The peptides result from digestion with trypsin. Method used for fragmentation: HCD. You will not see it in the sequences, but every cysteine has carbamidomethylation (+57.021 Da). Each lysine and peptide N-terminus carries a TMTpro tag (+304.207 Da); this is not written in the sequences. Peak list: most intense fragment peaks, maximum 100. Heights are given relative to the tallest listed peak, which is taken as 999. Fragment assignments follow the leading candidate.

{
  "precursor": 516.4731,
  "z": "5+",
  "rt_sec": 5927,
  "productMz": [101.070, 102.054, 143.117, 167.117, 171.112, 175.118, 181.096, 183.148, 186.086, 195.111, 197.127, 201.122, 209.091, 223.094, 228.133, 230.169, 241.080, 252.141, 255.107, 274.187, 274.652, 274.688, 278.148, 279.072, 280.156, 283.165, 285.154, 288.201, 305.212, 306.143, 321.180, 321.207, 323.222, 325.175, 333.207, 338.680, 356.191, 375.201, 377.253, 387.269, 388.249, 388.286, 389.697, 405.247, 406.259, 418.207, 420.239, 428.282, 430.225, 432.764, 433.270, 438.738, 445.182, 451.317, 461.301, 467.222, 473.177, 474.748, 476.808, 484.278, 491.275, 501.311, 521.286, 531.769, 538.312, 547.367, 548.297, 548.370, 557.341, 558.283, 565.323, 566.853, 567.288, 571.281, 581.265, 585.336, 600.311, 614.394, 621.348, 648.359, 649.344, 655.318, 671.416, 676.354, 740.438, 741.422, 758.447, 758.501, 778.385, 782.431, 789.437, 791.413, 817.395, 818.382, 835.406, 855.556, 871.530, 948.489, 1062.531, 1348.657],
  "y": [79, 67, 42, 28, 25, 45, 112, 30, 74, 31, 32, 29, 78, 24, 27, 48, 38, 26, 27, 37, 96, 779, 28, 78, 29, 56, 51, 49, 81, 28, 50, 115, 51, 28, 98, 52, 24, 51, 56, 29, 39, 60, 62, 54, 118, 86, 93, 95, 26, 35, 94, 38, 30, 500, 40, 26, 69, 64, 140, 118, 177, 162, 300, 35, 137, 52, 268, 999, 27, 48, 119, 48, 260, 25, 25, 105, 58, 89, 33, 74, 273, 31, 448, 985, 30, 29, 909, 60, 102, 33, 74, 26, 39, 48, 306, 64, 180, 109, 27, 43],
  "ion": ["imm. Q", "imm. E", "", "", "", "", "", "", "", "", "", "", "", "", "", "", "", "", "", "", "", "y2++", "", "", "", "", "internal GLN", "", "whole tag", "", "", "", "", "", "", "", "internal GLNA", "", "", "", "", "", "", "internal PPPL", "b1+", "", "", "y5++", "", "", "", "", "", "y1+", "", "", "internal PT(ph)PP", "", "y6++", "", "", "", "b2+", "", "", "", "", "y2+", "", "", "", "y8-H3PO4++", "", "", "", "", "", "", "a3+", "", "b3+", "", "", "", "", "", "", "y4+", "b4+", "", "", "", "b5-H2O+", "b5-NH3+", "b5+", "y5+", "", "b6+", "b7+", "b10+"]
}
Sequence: TDQEGLNASQPT(ph)PPPLPK, 98%
Modifications: phosphorylation on T12
Formula: C98[13C]14H183N24[15N]4O38P
Explained intensity: 40%
Bonds covered: 13 of 17
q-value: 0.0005
Residues whose order the peaks leave open: A8-Q10, P11-T12, P15-L16